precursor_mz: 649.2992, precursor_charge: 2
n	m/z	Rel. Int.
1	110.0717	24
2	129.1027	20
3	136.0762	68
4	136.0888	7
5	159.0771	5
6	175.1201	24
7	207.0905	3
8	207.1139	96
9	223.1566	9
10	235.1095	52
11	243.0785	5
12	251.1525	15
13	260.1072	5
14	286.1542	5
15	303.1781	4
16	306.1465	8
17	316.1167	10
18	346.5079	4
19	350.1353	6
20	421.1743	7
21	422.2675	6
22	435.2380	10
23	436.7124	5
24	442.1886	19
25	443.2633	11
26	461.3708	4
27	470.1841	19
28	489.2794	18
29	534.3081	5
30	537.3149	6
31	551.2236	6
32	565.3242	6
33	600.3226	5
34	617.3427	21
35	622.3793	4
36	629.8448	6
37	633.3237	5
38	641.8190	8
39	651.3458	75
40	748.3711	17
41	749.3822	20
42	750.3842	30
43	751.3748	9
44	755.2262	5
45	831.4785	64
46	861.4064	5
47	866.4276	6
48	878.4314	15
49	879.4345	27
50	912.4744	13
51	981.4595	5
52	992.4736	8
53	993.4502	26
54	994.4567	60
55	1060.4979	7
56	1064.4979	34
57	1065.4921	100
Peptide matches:
* AYADEMQSVQR, probability 0.99
Modifications: none
Calculated monoisotopic mass: 1296.5769 Da
Mass error: +5.4 ppm
Explained intensity: 32%
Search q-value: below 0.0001
Order taken from the database: A1-Y2, S8-V9
Peak labels:
175.1201: y1
303.1781: y2
489.2794: y4
617.3427: y5
748.3711: y6
235.1095: b2
306.1465: b3
421.1743: b4
286.1542: y2-NH3
600.3226: y5-NH3
207.1139: a2
316.1167: ADE internal
350.1353: YAD internal
136.0762: immonium Y

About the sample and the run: Taxon: Desulfofundulus sp. TPOSR. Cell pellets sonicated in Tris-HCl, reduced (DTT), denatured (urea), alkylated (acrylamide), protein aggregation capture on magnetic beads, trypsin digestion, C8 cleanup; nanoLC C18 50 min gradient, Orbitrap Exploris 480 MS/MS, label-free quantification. Experimental condition: strain: TPOSR (DSM 110707); genome: GCF_011393055.1; material: cells; treatment: lactate (20 mM) as electron donor; time: mid-exponential phase. Digestion enzyme: trypsin. MS/MS on Orbitrap Exploris 480, fragmentation by HCD.